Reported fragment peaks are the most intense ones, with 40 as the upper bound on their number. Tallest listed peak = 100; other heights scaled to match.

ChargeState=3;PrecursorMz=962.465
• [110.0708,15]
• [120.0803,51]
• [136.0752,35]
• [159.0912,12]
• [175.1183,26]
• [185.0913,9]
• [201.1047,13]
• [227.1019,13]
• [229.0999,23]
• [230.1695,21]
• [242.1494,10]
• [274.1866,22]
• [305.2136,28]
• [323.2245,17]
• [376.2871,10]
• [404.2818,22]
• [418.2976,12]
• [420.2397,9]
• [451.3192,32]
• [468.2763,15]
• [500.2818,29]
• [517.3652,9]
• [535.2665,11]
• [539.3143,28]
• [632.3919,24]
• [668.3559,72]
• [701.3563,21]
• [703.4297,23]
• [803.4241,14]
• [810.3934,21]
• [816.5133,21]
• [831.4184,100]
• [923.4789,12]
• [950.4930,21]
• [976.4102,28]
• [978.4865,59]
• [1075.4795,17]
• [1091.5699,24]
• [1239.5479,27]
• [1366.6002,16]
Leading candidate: (tmtpro)-YAEYFISPMLQYVC(cam)DNSPEVR, 99%
Modifications: a TMTpro tag on the N-terminus and carbamidomethylation on C14
Calculated monoisotopic mass: 2884.3736 Da
Bond coverage: 13 of 20
Protein's organism: Mus musculus
Order taken from the database: S7-L10, Q11-Y12, C14-D15, N16-S17, P18-E19
Ions assigned:
• [110.0708,15] = ?
• [120.0803,51] = immonium F
• [136.0752,35] = immonium Y
• [159.0912,12] = ?
• [175.1183,26] = y1
• [185.0913,9] = int(SP)
• [201.1047,13] = int(PM-CO)
• [227.1019,13] = int(PE)
• [229.0999,23] = int(PM)
• [230.1695,21] = ?
• [242.1494,10] = int(LQ)
• [274.1866,22] = y2
• [305.2136,28] = whole tag
• [323.2245,17] = ?
• [376.2871,10] = ?
• [404.2818,22] = ?
• [418.2976,12] = ?
• [420.2397,9] = ?
• [451.3192,32] = ?
• [468.2763,15] = b1
• [500.2818,29] = y4
• [517.3652,9] = ?
• [535.2665,11] = ?
• [539.3143,28] = b2
• [632.3919,24] = ?
• [668.3559,72] = b3
• [701.3563,21] = y6
• [703.4297,23] = ?
• [803.4241,14] = a4
• [810.3934,21] = ?
• [816.5133,21] = ?
• [831.4184,100] = b4
• [923.4789,12] = ?
• [950.4930,21] = a5
• [976.4102,28] = y8
• [978.4865,59] = b5
• [1075.4795,17] = y9
• [1091.5699,24] = b6
• [1239.5479,27] = ?
• [1366.6002,16] = y11

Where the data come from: The material is from Mus musculus. Sample details: material: chondrocytes; extract: total protein (unenriched); fraction: 12. The digestion used trypsin. Spectrometer: Orbitrap Fusion Lumos.